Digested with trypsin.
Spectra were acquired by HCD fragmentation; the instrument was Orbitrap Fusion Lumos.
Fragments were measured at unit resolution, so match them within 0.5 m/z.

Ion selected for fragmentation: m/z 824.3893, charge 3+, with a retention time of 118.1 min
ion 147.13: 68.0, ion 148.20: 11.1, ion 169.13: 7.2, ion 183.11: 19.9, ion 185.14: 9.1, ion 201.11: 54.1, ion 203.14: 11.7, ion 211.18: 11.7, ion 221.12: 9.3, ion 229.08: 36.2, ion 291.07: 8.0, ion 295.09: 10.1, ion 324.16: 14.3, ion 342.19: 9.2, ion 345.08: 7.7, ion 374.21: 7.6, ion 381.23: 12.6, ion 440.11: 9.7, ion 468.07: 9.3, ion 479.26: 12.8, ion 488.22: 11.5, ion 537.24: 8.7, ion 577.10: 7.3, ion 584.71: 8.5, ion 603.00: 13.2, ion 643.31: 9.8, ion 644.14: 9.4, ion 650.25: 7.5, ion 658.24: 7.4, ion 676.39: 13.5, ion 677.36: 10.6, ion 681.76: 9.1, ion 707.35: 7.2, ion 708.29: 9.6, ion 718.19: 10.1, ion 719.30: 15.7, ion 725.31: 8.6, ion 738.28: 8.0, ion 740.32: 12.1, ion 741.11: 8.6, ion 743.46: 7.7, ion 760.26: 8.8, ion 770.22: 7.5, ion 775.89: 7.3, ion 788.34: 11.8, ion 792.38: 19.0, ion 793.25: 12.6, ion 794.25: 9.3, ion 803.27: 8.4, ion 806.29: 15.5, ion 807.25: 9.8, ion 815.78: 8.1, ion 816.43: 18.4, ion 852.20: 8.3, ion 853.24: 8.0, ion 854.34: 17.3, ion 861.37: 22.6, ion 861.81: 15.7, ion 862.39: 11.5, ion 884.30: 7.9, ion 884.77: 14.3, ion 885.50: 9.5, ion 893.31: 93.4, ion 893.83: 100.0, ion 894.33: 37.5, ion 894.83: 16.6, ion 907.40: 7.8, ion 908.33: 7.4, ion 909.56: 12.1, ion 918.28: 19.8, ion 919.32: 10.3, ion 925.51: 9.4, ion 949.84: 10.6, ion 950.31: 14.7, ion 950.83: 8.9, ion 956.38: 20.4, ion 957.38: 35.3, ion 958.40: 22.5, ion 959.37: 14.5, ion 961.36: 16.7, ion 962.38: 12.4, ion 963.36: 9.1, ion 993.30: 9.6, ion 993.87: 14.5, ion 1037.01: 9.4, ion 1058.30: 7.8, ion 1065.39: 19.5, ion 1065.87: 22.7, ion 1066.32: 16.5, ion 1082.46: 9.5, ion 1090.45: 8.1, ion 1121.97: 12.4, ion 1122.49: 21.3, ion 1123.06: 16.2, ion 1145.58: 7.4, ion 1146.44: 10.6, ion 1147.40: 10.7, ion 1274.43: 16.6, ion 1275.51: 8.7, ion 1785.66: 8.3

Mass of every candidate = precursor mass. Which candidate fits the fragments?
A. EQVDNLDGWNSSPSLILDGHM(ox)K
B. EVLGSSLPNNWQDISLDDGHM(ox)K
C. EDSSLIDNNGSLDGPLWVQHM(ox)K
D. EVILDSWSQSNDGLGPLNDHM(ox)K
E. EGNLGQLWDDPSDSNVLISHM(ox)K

EVLGSSLPNNWQDISLDDGHM(ox)K (B). Series b and y, matched ions: 5 for A, 17 for B, 5 for C, 9 for D and 3 for E.

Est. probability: 99%
Matched peaks:
| m/z | ion |
|---|---|
| 147.13 | y(1) |
| 201.11 | a(2) |
| 229.08 | b(2) |
| 324.16 | b(3)-H2O |
| 342.19 | b(3) |
| 381.23 | b(4)-H2O |
| 488.22 | y(4) |
| 603.00 | y(5) |
| 658.24 | a(7) |
| 718.19 | y(6) |
| 884.30 | y(15)-H2O(2+) |
| 893.83 | y(15)(2+) |
| 918.28 | y(8) |
| 919.32 | y(8)+i |
| 950.31 | y(16)(2+) |
| 993.87 | y(17)(2+) |
| 1037.01 | y(18)(2+) |
| 1065.87 | y(19)(2+) |
| 1122.49 | y(20)(2+) |
| 1146.44 | y(10) |
| 1274.43 | y(11) |
| 1275.51 | y(11)+i |
| 1785.66 | y(15) |